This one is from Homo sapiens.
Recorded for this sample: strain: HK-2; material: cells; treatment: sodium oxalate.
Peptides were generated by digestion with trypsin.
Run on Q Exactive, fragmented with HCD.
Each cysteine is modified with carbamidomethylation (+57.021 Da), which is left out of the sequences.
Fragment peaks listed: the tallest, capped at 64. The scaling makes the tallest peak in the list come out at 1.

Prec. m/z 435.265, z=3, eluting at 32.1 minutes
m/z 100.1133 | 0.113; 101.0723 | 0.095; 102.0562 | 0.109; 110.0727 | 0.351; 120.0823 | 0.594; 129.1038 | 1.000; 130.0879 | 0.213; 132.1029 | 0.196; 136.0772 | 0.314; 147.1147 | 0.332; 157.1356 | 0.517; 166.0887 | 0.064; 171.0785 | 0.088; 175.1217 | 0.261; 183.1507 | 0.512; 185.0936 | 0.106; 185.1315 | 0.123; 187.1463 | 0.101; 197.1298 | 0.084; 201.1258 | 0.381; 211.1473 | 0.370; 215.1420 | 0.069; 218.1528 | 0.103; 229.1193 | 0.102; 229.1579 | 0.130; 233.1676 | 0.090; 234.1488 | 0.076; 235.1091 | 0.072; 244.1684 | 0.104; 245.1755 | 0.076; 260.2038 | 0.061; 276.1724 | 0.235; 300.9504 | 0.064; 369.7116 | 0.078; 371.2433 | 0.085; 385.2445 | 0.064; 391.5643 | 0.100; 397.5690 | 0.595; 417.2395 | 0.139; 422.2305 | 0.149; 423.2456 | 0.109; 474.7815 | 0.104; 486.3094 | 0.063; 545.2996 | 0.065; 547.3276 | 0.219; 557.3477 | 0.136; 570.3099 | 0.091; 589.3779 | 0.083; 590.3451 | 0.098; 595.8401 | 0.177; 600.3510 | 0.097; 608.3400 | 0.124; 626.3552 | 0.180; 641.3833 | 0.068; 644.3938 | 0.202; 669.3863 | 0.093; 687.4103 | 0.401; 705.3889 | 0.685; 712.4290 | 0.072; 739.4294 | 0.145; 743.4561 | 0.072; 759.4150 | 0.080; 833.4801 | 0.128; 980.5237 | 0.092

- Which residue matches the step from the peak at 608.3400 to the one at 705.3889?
  The step is 97.0489; proline (P) has residue mass 97.0528 and matches it.

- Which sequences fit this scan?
  LPLFKPSVSTSK
Est. probability: 99%

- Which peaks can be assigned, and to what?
  m/z 120.0823: imm F
m/z 129.1038: y1-H2O
m/z 130.0879: y1-NH3
m/z 147.1147: y1
m/z 183.1507: a2
m/z 211.1473: b2
m/z 234.1488: y2
m/z 397.5690: y11+++
m/z 417.2395: y8++
m/z 422.2305: y4
m/z 547.3276: y10++
m/z 595.8401: y11++
m/z 608.3400: y6
m/z 705.3889: y7
m/z 833.4801: y8